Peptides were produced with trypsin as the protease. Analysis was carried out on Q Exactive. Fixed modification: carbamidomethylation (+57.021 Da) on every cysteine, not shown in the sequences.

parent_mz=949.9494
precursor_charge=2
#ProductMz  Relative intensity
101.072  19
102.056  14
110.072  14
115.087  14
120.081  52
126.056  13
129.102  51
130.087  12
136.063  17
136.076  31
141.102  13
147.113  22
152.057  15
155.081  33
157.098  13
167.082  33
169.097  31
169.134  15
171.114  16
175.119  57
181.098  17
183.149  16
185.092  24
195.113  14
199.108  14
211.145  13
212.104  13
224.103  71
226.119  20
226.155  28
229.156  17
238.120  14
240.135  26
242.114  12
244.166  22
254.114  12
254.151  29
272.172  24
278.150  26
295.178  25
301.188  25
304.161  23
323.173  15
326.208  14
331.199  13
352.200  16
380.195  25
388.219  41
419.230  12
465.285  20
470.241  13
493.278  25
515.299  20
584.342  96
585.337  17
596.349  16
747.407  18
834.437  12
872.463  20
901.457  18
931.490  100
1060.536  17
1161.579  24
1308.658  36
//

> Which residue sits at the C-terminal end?
Lysine, written K.

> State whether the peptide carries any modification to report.
Yes. What should be reported: phosphorylation on S3.

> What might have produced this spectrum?
IGS(+79.97)PGVFTEPSYPVSGPK (99%)

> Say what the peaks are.
147.113: y1
244.166: y2
301.188: y3
388.219: y4
584.342: y6
747.407: y7
834.437: y8
931.490: y9
1060.536: y10
1161.579: y11
1308.658: y12
171.114: b2
129.102: y1-H2O
130.087: y1-NH3
226.155: y2-H2O
240.135: b3-H3PO4
493.278: b6-H3PO4
224.103: internal SGP-H2O
242.114: internal SGP
254.151: internal PGV
102.056: E immonium
120.081: F immonium
136.076: Y immonium

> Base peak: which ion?
The ion at m/z 931.490 is y9, corresponding to the last 9 residues (PSYPVSGPK), charge 1+.

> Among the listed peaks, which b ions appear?
b2.